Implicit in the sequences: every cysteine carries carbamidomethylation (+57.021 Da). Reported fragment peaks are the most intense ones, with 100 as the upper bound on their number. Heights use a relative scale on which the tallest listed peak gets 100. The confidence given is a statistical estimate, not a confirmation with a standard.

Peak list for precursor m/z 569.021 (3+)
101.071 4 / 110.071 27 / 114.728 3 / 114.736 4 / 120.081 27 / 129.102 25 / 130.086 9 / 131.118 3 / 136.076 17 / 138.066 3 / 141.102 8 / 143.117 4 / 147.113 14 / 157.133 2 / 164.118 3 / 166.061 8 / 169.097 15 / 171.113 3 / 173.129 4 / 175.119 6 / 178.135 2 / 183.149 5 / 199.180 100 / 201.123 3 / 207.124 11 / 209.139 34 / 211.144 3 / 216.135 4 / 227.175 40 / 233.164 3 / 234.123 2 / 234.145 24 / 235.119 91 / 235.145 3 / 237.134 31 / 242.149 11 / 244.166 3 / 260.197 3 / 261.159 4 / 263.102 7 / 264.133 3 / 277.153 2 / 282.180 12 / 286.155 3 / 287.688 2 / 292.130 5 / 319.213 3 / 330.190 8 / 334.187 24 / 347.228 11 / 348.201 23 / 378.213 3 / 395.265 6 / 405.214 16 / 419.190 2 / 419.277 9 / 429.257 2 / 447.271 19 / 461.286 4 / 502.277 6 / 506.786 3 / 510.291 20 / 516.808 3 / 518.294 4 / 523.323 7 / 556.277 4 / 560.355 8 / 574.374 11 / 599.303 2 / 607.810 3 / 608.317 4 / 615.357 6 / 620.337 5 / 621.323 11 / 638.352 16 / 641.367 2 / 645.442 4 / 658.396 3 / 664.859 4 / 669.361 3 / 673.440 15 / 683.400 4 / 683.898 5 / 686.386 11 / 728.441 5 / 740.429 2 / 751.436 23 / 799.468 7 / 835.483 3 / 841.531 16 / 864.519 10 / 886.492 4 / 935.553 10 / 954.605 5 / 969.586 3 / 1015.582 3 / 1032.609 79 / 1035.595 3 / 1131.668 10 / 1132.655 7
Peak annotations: 101.071: imm. Q, 110.071: imm. H, 129.102: y1-H2O+, 130.086: y1-NH3+, 136.076: imm. Y, 141.102: internal PA-CO, 147.113: y1+, 169.097: internal PA, 173.129: internal LS-CO, 183.149: internal LP-CO, 199.180: a2+, 201.123: internal LS, 207.124: internal PH-CO, 209.139: internal HV-CO, 211.144: internal LP, 216.135: y2-H2O+, 227.175: b2+, 234.145: y2+, 235.119: internal PH, 237.134: internal HV, 242.149: internal LQ, 264.133: internal QY-CO, 277.153: internal YL, 282.180: internal PAI, 287.688: b5++, 292.130: internal QY, 334.187: internal PHV, 347.228: y3+, 348.201: internal LPH, 395.265: internal PAIL, 405.214: internal LQY, 447.271: internal LPHV, 461.286: internal ILPH, 502.277: internal PHVPA, 510.291: y4+, 516.808: y9++, 518.294: internal ILQY, 523.323: internal PAILQ, 574.374: b5+, 615.357: internal PHVPAI, 620.337: y5-H2O+, 621.323: y5-NH3+, 638.352: y5+, 645.442: a6+, 673.440: b6+, 683.400: y12++, 683.898: y12++ M+1, 686.386: internal PAILQY, 751.436: y6+, 841.531: b8+, 864.519: y7+, 935.553: y8+, 954.605: b9+, 1015.582: y9-NH3+, 1032.609: y9+, 1131.668: y10+
Best hit: LILPHVPAILQYLSK [high]
Protein: Small subunit processome component 20 homolog (UTP20, O75691)
Location: 1298-1312
Taxon: Homo sapiens
Measured neutral mass: 1704.041 Da

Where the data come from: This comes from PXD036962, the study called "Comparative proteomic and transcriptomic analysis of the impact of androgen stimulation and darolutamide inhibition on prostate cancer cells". The biological source of the sample is Homo sapiens. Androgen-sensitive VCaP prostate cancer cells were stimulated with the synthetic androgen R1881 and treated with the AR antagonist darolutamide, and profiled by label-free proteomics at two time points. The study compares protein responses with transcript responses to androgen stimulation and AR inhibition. Sample conditions: strain: VCaP; material: prostate cancer cell line. The digestion used trypsin. Run on Q Exactive Plus, fragmented with HCD.